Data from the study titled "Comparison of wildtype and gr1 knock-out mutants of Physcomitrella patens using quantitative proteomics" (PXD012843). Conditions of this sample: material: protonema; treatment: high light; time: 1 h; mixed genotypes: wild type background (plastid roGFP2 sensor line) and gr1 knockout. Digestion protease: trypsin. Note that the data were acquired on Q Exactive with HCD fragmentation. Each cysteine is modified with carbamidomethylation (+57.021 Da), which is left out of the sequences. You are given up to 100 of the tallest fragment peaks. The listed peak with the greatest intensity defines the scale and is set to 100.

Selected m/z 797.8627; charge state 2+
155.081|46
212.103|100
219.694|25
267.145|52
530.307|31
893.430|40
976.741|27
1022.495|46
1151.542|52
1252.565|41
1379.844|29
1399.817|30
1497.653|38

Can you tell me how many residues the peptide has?
14 residues.

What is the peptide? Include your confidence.
- PGGMTEETFDNLQR (0.99)

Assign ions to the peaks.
[(212.103, "b3"), (1151.542, "y9"), (155.081, "b2"), (1022.495, "y8"), (1252.565, "y10"), (893.430, "y7"), (1497.653, "y13"), (530.307, "y4")]

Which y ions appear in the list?
y4, y7, y8, y9, y10 and y13.

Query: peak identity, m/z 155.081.
What appears at m/z 155.081 is b2, namely the first 2 residues (PG), charge 1+.

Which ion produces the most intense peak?
The peak at m/z 212.103 comes from b3, that is, the first 3 residues (PGG), charge 1+.

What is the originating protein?
Large ribosomal subunit protein uL13c (LOC112276834, A0A2K1IH94), residues 169 to 182.